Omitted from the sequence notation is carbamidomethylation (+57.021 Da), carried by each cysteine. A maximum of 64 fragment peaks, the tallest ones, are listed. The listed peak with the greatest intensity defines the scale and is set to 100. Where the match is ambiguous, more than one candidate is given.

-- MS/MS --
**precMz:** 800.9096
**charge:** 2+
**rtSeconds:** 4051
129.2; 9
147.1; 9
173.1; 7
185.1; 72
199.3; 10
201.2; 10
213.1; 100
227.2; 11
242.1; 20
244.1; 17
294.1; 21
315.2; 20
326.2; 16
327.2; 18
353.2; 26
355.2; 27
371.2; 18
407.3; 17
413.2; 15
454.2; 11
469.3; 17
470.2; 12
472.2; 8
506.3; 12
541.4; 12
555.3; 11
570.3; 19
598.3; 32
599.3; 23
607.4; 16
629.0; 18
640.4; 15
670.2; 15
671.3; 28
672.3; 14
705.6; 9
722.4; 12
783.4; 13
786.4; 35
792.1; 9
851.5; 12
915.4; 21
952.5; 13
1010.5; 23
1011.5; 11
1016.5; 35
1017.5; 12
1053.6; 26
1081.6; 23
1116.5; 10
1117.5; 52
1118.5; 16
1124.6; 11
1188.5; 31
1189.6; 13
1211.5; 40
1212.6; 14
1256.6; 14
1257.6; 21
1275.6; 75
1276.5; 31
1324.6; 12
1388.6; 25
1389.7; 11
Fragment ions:
y1-H2O	129.2
y1	147.1
a2	185.1
b2	213.1
y2	294.1
b3	326.2
y3	407.3
b4	413.2
y4	570.3
y5	671.3
y5 iso1	672.3
y6	786.4
precursor-H2O++	792.1
y7	915.4
y8	1016.5
y8 iso1	1017.5
y9	1117.5
y9 iso1	1118.5
y10	1188.5
y10 iso1	1189.6
y11-H2O	1257.6
y11	1275.6
y11 iso1	1276.5
y12	1388.6
y12 iso1	1389.7
Sequence: VLISATTEN(+0.98)TYLM(+15.99)K
Match confidence: highly likely, 95%
Formula: C70H117N15O25S | Precursor mass error: -1.2 ppm | Intensity explained: 53% | Bond coverage: 12 of 13 | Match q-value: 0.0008 | Residues the ladder does not order: V1-L2

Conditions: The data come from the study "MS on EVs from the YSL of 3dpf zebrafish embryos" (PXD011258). The biological material was derived from Danio rerio. Conditions of this sample: material: extracellular vesicles. Proteolytic enzyme: trypsin. Instrument used: LTQ Orbitrap. Fragmentation used: HCD. The fragment scans are low resolution (about ±0.5 m/z).